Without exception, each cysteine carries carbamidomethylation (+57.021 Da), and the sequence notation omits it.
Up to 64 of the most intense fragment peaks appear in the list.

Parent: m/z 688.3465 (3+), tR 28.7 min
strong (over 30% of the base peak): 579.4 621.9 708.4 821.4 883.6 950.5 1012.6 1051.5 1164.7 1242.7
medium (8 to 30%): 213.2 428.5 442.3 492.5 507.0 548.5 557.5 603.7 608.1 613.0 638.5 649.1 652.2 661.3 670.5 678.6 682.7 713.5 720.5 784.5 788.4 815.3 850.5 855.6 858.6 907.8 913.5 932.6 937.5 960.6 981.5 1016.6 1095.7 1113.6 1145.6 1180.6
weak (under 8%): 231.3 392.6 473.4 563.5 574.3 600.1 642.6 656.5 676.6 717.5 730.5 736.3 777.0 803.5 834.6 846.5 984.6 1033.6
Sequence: AKERLDAVETEIESTESR (99%)
Monoisotopic mass: 2062.0178 Da
Mass error: -0.1 ppm
Matched intensity: 62%
Bond coverage: 9 of 17
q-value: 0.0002
Neutral mass: 2062.018 Da
Order not shown by the fragments: A1-K2, E3-D6, S14-R18
Annotation: 579.4 (y5+), 708.4 (y6+), 821.4 (y7+), 950.5 (y8+), 1051.5 (y9+), 1180.6 (y10+), 932.6 (y16++), 713.5 (b6+), 784.5 (b7+), 392.6 (b7++), 883.6 (b8+), 442.3 (b8++), 1012.6 (b9+), 507.0 (b9++), 1113.6 (b10+), 557.5 (b10++), 1242.7 (b11+), 621.9 (b11++), 678.6 (b12++), 803.5 (y7-H2O+), 1033.6 (y9-H2O+), 548.5 (b10-H2O++), 613.0 (b11-H2O++), 855.6 (a8+), 682.7 (parent-H2O+++)

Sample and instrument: Sample details: run type: fraction series; organism: Candidatus Nanohaloarchaeum antarcticus with Halorubrum lacusprofundi (enrichment co-culture); material: cells (whole cell protein extract); extract: SDS-PAGE gel slice, in-gel trypsin digest; fraction: gel slice 95-175 kDa. Protease used: trypsin. The instrument was Orbitrap Fusion Lumos. Fragment masses are of low resolution, good to about 0.5 m/z.